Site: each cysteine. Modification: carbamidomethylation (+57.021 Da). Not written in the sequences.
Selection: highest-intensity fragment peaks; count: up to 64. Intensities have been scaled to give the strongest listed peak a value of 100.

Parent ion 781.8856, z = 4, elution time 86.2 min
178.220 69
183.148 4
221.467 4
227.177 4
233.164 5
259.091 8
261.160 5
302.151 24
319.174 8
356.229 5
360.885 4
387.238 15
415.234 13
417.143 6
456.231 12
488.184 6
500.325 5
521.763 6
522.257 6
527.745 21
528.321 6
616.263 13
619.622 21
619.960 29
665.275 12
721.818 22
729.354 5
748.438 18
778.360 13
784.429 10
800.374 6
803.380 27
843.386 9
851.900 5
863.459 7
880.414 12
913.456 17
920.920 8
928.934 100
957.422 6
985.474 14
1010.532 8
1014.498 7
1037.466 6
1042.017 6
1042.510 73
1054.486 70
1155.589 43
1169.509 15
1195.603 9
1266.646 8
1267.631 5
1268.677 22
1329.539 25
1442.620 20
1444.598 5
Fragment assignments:
227.177 int IL
233.164 int FI-28
259.091 int EE
261.160 int FI
302.151 y3-17
319.174 y3
356.229 b2
415.234 int LPGF
456.231 y4
521.763 b8^2+
527.745 y9^2+
528.321 int PGFIL
616.263 y5
619.622 y16^3+
619.960 y16^3+ isotope
665.275 y11^2+
721.818 y12^2+
729.354 y6
778.360 y13^2+
784.429 b6
843.386 y7
851.900 y14^2+
880.414 y15^2+
913.456 b7
928.934 y16^2+
957.422 y8
985.474 y17^2+
1037.466 y9-17
1042.017 y18^2+
1042.510 b8
1054.486 y9
1155.589 b9
1169.509 y10
1268.677 b10
1329.539 y11
1442.620 y12
Assignment: LK[+114.0429]GIEEEEILPGFILCDPNNLCHSGR
Match confidence: near certain, 99%
Next best: -
Modified residues: a diglycine remnant of ubiquitin on K2; Precursor mass error: +0.5 ppm; Protein's organism: Homo sapiens

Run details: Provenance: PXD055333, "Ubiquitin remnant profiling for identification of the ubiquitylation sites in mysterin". Species: Homo sapiens. Experimental condition: strain: HEK293T; material: cells; genotype: mysterin RZ finger mutant (H4509A) overexpression; extract: K-ε-GG ubiquitin remnant peptide enrichment. Enzyme: trypsin. These are HCD spectra acquired on Orbitrap Fusion Lumos.